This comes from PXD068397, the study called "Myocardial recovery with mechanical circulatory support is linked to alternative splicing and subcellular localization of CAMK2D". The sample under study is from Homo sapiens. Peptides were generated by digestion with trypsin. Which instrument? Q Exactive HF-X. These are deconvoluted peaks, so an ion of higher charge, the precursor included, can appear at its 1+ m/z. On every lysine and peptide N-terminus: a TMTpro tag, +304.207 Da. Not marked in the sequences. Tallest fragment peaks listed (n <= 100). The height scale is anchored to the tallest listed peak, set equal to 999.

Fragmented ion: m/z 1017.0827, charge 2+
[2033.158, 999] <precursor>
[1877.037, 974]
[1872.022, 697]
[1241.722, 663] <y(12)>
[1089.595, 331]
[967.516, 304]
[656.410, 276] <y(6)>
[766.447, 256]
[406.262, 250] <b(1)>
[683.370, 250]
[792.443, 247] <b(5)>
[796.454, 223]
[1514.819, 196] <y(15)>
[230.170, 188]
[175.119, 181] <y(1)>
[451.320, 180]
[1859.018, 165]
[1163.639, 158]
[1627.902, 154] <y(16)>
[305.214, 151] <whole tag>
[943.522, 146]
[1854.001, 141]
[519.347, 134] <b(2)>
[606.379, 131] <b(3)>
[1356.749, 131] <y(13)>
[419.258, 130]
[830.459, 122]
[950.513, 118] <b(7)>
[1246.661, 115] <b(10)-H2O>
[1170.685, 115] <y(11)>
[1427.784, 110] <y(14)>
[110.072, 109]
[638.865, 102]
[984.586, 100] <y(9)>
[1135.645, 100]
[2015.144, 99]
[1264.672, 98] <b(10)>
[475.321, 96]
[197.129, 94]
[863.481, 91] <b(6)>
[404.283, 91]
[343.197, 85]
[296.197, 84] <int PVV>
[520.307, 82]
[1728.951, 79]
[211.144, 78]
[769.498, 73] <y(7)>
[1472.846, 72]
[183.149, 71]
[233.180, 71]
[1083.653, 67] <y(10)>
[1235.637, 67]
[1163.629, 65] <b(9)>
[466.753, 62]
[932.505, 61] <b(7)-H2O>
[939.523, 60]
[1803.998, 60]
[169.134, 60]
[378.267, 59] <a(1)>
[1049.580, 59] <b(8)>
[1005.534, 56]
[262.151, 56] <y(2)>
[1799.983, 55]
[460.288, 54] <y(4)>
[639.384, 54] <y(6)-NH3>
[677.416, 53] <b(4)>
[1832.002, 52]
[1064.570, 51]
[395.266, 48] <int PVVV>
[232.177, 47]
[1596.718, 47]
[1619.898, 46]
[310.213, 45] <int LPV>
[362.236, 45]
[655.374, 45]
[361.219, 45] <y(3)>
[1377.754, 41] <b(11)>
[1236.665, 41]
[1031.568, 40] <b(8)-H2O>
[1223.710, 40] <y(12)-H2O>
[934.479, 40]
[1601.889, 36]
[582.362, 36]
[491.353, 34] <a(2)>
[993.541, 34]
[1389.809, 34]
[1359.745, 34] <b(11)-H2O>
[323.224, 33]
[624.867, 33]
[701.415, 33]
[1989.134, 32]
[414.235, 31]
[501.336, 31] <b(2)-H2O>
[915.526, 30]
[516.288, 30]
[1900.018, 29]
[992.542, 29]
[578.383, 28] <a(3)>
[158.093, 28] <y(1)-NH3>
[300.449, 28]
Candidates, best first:
1. TLSADASVNTLPVVVSR	confident
Chemical formula: C82[13C]7H154N22[15N]2O29 | Explained intensity: 44% | Bond coverage: 15 of 16 | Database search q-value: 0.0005 | Protein match: La-related protein 4B (LARP4B, Q92615) | Protein positions: 566-582 | Neutral mass: 2032.151 Da | Order not shown by the fragments: P12-V13